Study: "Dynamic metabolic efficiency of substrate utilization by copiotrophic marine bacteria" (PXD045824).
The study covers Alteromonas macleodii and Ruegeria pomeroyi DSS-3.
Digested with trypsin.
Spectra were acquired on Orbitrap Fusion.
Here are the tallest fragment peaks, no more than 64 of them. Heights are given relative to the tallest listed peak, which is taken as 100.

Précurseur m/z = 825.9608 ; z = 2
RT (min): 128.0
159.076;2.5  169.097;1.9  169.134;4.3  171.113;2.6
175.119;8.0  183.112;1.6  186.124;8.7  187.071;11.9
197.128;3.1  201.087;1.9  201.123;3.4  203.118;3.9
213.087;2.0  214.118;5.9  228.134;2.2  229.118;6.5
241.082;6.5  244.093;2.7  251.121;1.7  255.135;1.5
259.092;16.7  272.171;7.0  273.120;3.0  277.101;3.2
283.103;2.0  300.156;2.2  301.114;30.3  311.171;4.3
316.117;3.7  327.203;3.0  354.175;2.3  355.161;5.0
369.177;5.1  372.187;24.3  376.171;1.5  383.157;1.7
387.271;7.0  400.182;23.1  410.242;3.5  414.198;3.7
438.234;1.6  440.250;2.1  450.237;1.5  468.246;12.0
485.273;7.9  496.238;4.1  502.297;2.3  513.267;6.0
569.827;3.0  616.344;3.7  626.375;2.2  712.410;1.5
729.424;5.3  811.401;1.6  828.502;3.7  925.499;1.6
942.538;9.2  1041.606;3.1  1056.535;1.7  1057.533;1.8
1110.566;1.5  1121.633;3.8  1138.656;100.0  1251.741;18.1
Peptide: GENVLPVNVLNDLVR
Confidence: 99%
Other candidates: none
PTMs: none | Elemental formula: C72H123N21O23 | Monoisotopic mass: 1649.9101 Da | Error: -1.8 ppm | Share of listed intensity explained: 76% | Protein match: Polyhydroxyalkanoate synthesis repressor PhaR (SPO1294, Q5LTW6) | Precursor neutral mass: 1649.907 Da | Order not shown by the fragments: G1-E2, N8-V9, L13-V14
Ions assigned:
* 175.119 = y1
* 387.271 = y3
* 502.297 = y4
* 616.344 = y5
* 729.424 = y6
* 942.538 = y8
* 1041.606 = y9
* 1138.656 = y10
* 569.827 = y10^2+
* 1251.741 = y11
* 626.375 = y11^2+
* 187.071 = b2
* 301.114 = b3
* 400.182 = b4
* 513.267 = b5
* 485.273 = y4-NH3
* 1121.633 = y10-NH3
* 283.103 = b3-H2O
* 383.157 = b4-NH3
* 496.238 = b5-NH3
* 159.076 = a2
* 273.120 = a3
* 372.187 = a4
* 169.134 = internal-PV-CO
* 186.124 = internal-NV-CO
* 197.128 = internal-PV
* 201.123 = internal-DL-CO
* 214.118 = internal-NV
* 228.134 = internal-LN
* 229.118 = internal-DL
* 244.093 = internal-EN
* 311.171 = internal-PVN
* 327.203 = internal-NVL
* 410.242 = internal-PVNV